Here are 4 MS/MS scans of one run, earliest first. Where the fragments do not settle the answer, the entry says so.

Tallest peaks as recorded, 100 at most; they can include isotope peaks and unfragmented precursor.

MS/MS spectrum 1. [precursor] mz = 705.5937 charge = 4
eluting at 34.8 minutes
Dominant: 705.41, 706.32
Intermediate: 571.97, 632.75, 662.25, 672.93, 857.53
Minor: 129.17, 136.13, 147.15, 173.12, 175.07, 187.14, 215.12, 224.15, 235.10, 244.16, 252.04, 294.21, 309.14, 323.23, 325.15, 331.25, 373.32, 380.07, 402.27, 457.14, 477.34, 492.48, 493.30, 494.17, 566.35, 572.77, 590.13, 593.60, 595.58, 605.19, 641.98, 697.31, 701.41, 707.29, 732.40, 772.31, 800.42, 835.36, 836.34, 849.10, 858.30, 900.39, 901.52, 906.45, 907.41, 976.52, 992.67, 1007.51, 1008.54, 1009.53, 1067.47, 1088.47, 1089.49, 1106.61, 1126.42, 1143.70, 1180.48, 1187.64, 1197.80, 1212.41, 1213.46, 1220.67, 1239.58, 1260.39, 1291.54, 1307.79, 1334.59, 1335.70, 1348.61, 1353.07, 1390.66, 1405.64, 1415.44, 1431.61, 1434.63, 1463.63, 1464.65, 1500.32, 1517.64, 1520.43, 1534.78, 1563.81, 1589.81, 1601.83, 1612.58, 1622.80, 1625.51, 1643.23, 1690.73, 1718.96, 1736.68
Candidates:
1. NHGAPGDTDRHVGDLGNVTAEGGVAQFK	confident
Annotated peaks: 147.15 = y1 | 294.21 = y2 | 493.30 = y4 | 835.36 = y8 | 906.45 = y9 | 1007.51 = y10 | 1106.61 = y11 | 1390.66 = y14 | 900.39 = y18^2 | 1143.70 = y22^2 | 1353.07 = y27^2 | 252.04 = b2 | 309.14 = b3 | 380.07 = b4 | 772.31 = b15^2 | 800.42 = b16^2 | 857.53 = b17^2 | 571.97 = b17^3 | 605.19 = b18^3 | 662.25 = b20^3 | 1088.47 = y11-H2O | 235.10 = b2-NH3 | 1239.58 = b12-H2O | 224.15 = a2 | 701.41 = precursor-H2O^4 | 836.34 = y8 M+1 | 1008.54 = y10 M+1

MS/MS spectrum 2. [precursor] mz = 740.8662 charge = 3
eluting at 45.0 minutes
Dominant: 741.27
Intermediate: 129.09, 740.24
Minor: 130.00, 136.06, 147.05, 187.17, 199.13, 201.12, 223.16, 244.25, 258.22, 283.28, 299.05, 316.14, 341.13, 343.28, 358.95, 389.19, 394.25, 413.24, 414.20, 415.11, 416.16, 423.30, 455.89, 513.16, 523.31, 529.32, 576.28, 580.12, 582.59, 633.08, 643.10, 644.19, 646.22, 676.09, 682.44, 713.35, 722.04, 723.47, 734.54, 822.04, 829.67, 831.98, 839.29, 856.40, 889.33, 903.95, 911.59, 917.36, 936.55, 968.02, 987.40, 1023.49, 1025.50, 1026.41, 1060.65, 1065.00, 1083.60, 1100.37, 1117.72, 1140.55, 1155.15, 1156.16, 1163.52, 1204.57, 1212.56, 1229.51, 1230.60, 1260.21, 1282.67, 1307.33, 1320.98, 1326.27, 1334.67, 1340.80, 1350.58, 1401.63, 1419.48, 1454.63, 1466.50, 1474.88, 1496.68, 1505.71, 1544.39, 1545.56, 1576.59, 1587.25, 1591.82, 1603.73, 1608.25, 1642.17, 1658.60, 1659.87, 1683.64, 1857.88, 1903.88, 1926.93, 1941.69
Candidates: unidentified

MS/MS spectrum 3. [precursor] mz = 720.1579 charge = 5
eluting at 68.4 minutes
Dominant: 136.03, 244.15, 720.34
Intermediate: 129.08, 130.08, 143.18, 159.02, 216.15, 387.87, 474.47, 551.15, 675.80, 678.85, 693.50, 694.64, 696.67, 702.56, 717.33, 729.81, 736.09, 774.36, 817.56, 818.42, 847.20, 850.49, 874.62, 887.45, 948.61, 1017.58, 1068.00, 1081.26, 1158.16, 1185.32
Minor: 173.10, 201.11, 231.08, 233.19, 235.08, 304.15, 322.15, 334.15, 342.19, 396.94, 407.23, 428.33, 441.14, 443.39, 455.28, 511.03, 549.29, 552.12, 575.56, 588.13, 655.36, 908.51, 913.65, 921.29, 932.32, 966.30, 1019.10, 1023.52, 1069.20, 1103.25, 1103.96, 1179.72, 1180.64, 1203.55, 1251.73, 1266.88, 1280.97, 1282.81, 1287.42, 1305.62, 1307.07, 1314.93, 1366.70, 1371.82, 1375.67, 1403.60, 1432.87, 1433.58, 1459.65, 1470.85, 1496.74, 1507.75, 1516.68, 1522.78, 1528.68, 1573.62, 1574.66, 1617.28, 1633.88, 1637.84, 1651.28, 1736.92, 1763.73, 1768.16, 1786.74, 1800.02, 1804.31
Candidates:
1. KVTSTEQIVGWYATGNDITEHSVLIHEYYSR	fairly confident
Annotated peaks: 588.13 = y4 | 717.33 = y5 | 1179.72 = y9 | 1403.60 = y11 | 702.56 = y11^2 | 817.56 = y13^2 | 1068.00 = y18^2 | 1103.25 = y19^2 | 774.36 = b7 | 387.87 = b7^2 | 887.45 = b8 | 244.15 = y2-H2O | 407.23 = y3-H2O | 1375.67 = b12-NH3 | 136.03 = immonium Y | 159.02 = immonium W | 1180.64 = y9 M+1

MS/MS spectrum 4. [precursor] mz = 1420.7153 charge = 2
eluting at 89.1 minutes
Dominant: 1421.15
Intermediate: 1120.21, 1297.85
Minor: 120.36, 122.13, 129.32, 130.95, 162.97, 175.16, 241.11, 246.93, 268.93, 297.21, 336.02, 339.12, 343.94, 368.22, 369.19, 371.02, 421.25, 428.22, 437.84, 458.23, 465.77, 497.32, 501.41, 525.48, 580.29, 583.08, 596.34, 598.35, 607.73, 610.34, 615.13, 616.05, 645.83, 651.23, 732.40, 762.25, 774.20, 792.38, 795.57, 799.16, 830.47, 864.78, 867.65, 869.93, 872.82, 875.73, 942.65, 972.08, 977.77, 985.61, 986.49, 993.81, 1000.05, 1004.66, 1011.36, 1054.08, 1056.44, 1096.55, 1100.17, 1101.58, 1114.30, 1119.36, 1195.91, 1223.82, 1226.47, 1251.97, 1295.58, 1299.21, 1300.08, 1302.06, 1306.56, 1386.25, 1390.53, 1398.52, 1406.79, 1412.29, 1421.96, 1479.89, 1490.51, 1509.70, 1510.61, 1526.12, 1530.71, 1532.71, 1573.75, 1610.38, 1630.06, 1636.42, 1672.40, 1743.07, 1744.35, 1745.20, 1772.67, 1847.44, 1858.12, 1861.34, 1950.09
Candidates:
1. VEQGAEGQVSLAYNFKDEIFNNVLR	confident
Annotated peaks: 175.16 = y1 | 501.41 = y4 | 615.13 = y5 | 762.25 = y6 | 1004.66 = y8 | 1119.36 = y9 | 972.08 = y16^2 | 1114.30 = y19^2 | 1306.56 = y23^2 | 799.16 = b8 | 985.61 = b10 | 339.12 = b3-H2O | 616.05 = y5 M+1

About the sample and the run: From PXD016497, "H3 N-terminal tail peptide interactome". The sample was prepared from Xenopus laevis. Experimental condition: material: egg extract; extract: biotinylated H3.3 N-terminal tail peptide pull-down, streptavidin beads. Digested with trypsin. Which instrument and fragmentation? Orbitrap Fusion and HCD. Expect fragment mass errors of up to 0.5 m/z.